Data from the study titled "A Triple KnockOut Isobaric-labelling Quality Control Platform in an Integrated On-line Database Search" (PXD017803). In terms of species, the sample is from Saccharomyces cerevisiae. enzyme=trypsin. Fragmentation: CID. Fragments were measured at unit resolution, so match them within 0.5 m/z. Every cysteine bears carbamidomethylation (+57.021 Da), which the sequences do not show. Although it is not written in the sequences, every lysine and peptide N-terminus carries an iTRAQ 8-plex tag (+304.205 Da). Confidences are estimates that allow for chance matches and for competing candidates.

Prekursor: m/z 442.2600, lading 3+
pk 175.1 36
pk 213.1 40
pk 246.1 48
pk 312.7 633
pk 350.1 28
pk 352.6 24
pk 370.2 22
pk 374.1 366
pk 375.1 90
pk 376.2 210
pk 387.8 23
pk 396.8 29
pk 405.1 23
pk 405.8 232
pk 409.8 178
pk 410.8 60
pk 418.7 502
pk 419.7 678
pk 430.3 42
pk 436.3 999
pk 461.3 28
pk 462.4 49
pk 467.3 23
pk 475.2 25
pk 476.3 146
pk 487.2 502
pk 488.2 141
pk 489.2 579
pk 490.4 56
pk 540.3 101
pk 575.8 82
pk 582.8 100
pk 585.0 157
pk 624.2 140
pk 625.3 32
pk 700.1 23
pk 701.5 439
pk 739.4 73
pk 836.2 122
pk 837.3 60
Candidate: AIPDHLQAR (high, 99%)
Molecular formula: C51[13C]7H97N18[15N]O16
Precursor mass error: +1.2 ppm
Bonds covered: 8 of 8
Protein match: Bifunctional purine biosynthetic protein ADE5,7 (ADE57, P07244)
Species: Saccharomyces cerevisiae
Observed mass: 1323.758 Da
Order not fixed by the main ion series: none
Fragment assignments: 175.1 y1, 246.1 y2, 312.7 y5 2+, 370.2 y6 2+, 374.1 y3, 375.1 y3 13C, 376.2 b1, 409.8 y7-H2O 2+, 418.7 y7 2+, 419.7 b5 2+, 436.3 parent-H2O 3+, 461.3 a2, 475.2 y8 2+, 476.3 b6 2+, 487.2 y4, 488.2 y4 13C, 489.2 b2, 490.4 b2 13C, 540.3 b7 2+, 575.8 b8 2+, 624.2 y5, 625.3 y5 13C, 739.4 y6, 836.2 y7, 837.3 y7 13C